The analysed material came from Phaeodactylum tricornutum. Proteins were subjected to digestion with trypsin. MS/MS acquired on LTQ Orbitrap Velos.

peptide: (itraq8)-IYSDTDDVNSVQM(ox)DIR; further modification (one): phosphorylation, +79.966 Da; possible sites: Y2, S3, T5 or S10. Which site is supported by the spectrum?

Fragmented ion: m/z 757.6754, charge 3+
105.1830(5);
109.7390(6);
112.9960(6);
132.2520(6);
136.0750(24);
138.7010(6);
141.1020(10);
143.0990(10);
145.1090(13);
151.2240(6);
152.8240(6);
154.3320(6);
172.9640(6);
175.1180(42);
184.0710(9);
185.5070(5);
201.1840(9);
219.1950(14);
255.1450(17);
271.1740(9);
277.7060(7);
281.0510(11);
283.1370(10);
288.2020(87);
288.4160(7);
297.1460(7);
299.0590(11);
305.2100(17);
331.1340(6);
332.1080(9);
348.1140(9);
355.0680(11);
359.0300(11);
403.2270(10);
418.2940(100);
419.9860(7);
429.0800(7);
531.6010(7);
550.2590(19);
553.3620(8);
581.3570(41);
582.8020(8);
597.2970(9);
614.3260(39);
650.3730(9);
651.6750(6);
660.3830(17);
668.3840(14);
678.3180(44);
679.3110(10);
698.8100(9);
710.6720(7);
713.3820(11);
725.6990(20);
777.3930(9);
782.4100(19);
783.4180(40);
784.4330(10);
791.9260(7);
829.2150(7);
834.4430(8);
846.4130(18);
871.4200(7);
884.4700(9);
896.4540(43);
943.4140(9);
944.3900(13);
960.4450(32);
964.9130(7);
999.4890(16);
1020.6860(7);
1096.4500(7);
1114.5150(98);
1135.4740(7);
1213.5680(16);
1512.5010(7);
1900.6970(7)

S10 fits b6 at 999.4890, b7 at 1114.5150 and b8 at 1213.5680; the alternative, T5, fails to. The observation of b4 at 783.4180, b7 at 1114.5150 and b8 at 1213.5680 is consistent with S10 and inconsistent with S3. There is a fit between b2 at 581.3570, b4 at 783.4180 and b7 at 1114.5150 and S10, and none between b2 at 581.3570, b4 at 783.4180 and b7 at 1114.5150 and Y2. The peptide is (itraq8)-IYSDTDDVNS(ph)VQM(ox)DIR; the site is S10.

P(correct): 0.99
Ions assigned: 418.2940: b1 | 1114.5150: b7 | 288.2020: y2 | 678.3180: y5 | 175.1180: y1 | 581.3570: b2 | 783.4180: b4 | 614.3260: y5-64 | 960.4450: y8-98 | 136.0750: imm Y | 550.2590: y4 | 846.4130: y7-98 | 305.2100: intact tag | 1213.5680: b8 | 999.4890: b6 | 668.3840: b3 | 944.3900: y7 | 403.2270: y3 | 884.4700: b5 | 332.1080: internal DTD | 271.1740: y2-17 | 650.3730: b3-18 | 777.3930: y6 | 553.3620: a2